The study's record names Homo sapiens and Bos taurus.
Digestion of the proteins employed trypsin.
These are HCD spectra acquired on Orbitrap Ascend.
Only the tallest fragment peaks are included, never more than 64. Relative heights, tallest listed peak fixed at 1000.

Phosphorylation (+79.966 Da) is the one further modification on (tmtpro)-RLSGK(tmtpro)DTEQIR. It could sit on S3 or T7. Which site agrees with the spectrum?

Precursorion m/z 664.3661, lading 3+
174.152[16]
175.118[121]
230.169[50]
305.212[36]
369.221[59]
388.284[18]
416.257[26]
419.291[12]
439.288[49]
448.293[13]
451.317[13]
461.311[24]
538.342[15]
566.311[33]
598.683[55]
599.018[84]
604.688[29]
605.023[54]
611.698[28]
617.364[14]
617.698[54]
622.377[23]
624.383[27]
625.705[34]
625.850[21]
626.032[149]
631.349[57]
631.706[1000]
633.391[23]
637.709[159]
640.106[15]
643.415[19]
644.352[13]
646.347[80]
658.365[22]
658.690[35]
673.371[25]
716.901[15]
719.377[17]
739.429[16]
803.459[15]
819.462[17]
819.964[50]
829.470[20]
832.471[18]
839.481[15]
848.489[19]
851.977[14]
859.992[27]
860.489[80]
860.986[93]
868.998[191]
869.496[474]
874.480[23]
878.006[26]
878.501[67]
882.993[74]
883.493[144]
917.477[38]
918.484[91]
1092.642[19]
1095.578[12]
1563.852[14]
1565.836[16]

Judged by y8^2 at 625.850, y5 at 646.347 and b6^2 at 673.371, the fit is to S3 and not to T7. The modification resides on S3; written in full, (tmtpro)-RLS(ph)GK(tmtpro)DTEQIR.

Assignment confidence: 0.99
Ion assignments: 175.12 is y1, 305.21 is whole tag, 416.26 is y3, 461.31 is b1, 624.38 is b6-98^2, 625.85 is y8^2, 631.71 is parent-98^3, 643.42 is b3-98, 646.35 is y5, 658.37 is parent-18^3, 658.69 is parent-17^3, 673.37 is b6^2, 716.90 is y10-98^2, 739.43 is b8-98^2, 803.46 is b9-98^2, 859.99 is b10-98^2